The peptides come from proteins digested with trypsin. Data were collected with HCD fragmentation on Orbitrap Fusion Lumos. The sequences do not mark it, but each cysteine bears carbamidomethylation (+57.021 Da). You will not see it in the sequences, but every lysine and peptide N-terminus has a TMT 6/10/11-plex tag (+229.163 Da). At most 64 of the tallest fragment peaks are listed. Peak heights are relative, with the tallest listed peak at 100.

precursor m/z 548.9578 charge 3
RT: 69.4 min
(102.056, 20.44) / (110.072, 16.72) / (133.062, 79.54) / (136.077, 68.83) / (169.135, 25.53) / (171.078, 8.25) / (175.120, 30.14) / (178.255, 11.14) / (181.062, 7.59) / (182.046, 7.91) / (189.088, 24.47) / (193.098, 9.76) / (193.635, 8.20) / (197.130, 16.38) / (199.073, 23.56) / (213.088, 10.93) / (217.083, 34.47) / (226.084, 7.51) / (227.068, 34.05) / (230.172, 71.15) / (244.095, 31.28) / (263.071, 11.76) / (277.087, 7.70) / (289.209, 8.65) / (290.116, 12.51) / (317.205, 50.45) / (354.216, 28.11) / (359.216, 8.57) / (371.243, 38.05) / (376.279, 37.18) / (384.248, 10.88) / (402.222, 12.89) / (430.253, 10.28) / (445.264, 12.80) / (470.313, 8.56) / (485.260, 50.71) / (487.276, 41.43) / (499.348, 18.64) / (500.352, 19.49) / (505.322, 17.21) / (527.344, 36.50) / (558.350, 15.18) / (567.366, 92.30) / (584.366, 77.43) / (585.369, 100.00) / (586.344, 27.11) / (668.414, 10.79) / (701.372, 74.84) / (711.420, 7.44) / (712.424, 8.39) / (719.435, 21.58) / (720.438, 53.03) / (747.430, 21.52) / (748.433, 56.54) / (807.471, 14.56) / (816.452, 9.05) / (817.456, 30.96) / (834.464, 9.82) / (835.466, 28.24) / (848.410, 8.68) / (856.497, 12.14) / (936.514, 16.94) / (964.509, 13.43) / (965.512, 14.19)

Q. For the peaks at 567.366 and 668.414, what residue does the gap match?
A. The match is threonine (T): gap 101.048, residue mass 101.048.

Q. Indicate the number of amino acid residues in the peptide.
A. 13 residues.

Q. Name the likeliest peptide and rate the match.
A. EAGVDM[Oxidation]ETPVPVR (99%)

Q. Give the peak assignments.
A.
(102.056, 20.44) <imm. E> / (110.072, 16.72) <unknown> / (133.062, 79.54) <unknown> / (136.077, 68.83) <unknown> / (169.135, 25.53) <unknown> / (171.078, 8.25) <unknown> / (175.120, 30.14) <y1+> / (178.255, 11.14) <unknown> / (181.062, 7.59) <unknown> / (182.046, 7.91) <unknown> / (189.088, 24.47) <unknown> / (193.098, 9.76) <unknown> / (193.635, 8.20) <unknown> / (197.130, 16.38) <unknown> / (199.073, 23.56) <unknown> / (213.088, 10.93) <unknown> / (217.083, 34.47) <unknown> / (226.084, 7.51) <unknown> / (227.068, 34.05) <unknown> / (230.172, 71.15) <intact tag> / (244.095, 31.28) <unknown> / (263.071, 11.76) <unknown> / (277.087, 7.70) <unknown> / (289.209, 8.65) <unknown> / (290.116, 12.51) <unknown> / (317.205, 50.45) <unknown> / (354.216, 28.11) <y3-NH3+> / (359.216, 8.57) <b1+> / (371.243, 38.05) <y3+> / (376.279, 37.18) <unknown> / (384.248, 10.88) <unknown> / (402.222, 12.89) <unknown> / (430.253, 10.28) <b2+> / (445.264, 12.80) <unknown> / (470.313, 8.56) <y4+> / (485.260, 50.71) <unknown> / (487.276, 41.43) <b3+> / (499.348, 18.64) <unknown> / (500.352, 19.49) <unknown> / (505.322, 17.21) <unknown> / (527.344, 36.50) <unknown> / (558.350, 15.18) <a4+> / (567.366, 92.30) <y5+> / (584.366, 77.43) <unknown> / (585.369, 100.00) <unknown> / (586.344, 27.11) <b4+> / (668.414, 10.79) <y6+> / (701.372, 74.84) <b5+> / (711.420, 7.44) <unknown> / (712.424, 8.39) <unknown> / (719.435, 21.58) <unknown> / (720.438, 53.03) <unknown> / (747.430, 21.52) <unknown> / (748.433, 56.54) <unknown> / (807.471, 14.56) <unknown> / (816.452, 9.05) <unknown> / (817.456, 30.96) <unknown> / (834.464, 9.82) <unknown> / (835.466, 28.24) <unknown> / (848.410, 8.68) <b6+> / (856.497, 12.14) <unknown> / (936.514, 16.94) <unknown> / (964.509, 13.43) <unknown> / (965.512, 14.19) <unknown>

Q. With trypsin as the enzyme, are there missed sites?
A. No.